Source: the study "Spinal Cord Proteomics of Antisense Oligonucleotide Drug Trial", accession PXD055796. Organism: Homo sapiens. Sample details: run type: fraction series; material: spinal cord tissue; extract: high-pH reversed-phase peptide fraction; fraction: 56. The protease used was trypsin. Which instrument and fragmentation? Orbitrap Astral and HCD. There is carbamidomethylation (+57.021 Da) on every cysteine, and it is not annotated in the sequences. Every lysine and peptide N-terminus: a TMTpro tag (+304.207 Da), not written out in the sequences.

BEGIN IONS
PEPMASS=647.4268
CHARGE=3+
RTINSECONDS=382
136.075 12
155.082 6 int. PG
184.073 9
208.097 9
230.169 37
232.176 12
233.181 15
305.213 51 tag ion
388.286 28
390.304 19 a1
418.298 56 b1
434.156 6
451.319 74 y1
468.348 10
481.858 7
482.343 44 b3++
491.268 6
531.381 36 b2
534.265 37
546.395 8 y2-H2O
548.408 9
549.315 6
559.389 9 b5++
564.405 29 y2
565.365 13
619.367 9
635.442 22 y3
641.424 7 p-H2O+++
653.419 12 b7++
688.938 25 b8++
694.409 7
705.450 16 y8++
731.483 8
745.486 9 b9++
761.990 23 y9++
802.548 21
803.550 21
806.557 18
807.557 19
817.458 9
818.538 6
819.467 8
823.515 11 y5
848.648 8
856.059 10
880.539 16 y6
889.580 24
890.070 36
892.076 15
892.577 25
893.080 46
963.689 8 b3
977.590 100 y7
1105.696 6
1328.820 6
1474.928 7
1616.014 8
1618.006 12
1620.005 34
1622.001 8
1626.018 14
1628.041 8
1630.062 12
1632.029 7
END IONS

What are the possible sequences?
ILKPGSTALK (confidence 99%)

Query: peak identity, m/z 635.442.
Peak m/z 635.442 -> y3: the last 3 residues (ALK), charge 1+.

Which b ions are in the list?
b1, b2, b3, b5, b7, b8 and b9.

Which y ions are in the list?
y1, y2, y3, y5, y6, y7, y8 and y9.